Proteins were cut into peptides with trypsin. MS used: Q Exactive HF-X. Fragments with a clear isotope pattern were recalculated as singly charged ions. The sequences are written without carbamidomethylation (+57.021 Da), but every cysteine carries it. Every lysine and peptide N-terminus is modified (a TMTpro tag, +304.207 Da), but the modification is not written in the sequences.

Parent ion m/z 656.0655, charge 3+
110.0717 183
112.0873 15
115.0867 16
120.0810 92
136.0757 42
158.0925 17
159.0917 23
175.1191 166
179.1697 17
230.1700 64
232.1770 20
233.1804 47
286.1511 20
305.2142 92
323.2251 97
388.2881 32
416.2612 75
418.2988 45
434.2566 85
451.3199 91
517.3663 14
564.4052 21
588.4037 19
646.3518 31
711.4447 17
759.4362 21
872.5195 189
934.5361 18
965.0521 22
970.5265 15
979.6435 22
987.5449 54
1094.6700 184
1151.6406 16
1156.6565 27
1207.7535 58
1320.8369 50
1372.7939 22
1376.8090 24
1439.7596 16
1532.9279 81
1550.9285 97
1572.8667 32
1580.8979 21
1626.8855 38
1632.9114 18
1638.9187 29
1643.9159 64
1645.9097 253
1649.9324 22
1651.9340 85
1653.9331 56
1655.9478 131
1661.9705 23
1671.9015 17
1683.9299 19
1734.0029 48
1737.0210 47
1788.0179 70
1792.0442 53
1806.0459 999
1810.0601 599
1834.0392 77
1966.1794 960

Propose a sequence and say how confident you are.
ELKDLLTELQR, 99%

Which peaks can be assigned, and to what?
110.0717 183 ?
112.0873 15 imm(R-NH3)
115.0867 16 ?
120.0810 92 ?
136.0757 42 ?
158.0925 17 y1-NH3+
159.0917 23 ?
175.1191 166 y1+
179.1697 17 ?
230.1700 64 ?
232.1770 20 ?
233.1804 47 ?
286.1511 20 y2-NH3+
305.2142 92 cleaved tag
323.2251 97 ?
388.2881 32 ?
416.2612 75 y3+
418.2988 45 ?
434.2566 85 b1+
451.3199 91 ?
517.3663 14 ?
564.4052 21 ?
588.4037 19 ?
646.3518 31 y5+
711.4447 17 b7++
759.4362 21 y6+
872.5195 189 y7+
934.5361 18 ?
965.0521 22 ?
970.5265 15 y8-NH3+
979.6435 22 b3+
987.5449 54 y8+
1094.6700 184 b4+
1151.6406 16 ?
1156.6565 27 ?
1207.7535 58 b5+
1320.8369 50 b6+
1372.7939 22 ?
1376.8090 24 ?
1439.7596 16 ?
1532.9279 81 y10+
1550.9285 97 b8+
1572.8667 32 ?
1580.8979 21 ?
1626.8855 38 ?
1632.9114 18 ?
1638.9187 29 ?
1643.9159 64 ?
1645.9097 253 ?
1649.9324 22 ?
1651.9340 85 ?
1653.9331 56 ?
1655.9478 131 ?
1661.9705 23 ?
1671.9015 17 ?
1683.9299 19 ?
1734.0029 48 ?
1737.0210 47 ?
1788.0179 70 ?
1792.0442 53 ?
1806.0459 999 ?
1810.0601 599 ?
1834.0392 77 ?
1966.1794 960 precursor+

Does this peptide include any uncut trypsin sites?
Cleavage was missed after K3, for a total of 1.

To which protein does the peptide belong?
Kinectin isoform X1 (KTN1, A0A9F2NVD8), residues 1185 to 1195.

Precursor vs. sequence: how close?
Theoretical m/z = 656.0658, thus error = -0.5 ppm.

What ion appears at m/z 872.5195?
m/z 872.5195 represents y7+, namely the last 7 residues (LLTELQR), charge 1+.